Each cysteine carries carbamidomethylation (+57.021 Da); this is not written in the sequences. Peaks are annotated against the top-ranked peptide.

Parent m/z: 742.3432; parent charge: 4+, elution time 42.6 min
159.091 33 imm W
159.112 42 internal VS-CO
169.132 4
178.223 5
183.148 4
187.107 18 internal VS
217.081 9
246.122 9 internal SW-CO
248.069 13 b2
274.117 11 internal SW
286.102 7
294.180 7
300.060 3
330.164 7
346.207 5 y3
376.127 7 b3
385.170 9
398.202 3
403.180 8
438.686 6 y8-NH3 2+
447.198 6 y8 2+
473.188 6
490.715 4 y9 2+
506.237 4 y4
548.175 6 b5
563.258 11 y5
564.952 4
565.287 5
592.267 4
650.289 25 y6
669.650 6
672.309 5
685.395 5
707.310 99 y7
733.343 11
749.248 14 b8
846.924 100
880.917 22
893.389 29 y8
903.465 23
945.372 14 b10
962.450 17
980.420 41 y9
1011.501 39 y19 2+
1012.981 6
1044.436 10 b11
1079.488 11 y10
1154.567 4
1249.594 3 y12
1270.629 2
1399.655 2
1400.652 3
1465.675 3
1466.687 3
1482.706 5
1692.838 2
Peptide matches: {"SCQGDSGGPVVCSGKLQGIVSWGSGCAQK": "99%"}
Modified residues: only the fixed ones
Calculated monoisotopic mass: 2965.3481 Da
Bond coverage: 15 of 28
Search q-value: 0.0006
Protein: Serine protease 1 (PRSS1, P00760)
Protein positions: 195-223
Observed mass: 2965.344 Da
Residues the ladder does not order: S1-C2, G4-D5, S6-G8, P9-V10, C12-Q17, G18-I19, A27-K29

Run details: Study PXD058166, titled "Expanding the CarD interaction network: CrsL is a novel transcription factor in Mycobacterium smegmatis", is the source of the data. The biological source of the sample is Mycolicibacterium smegmatis. The protease here was trypsin. The instrument was Orbitrap Fusion Lumos, and the fragmentation method was HCD.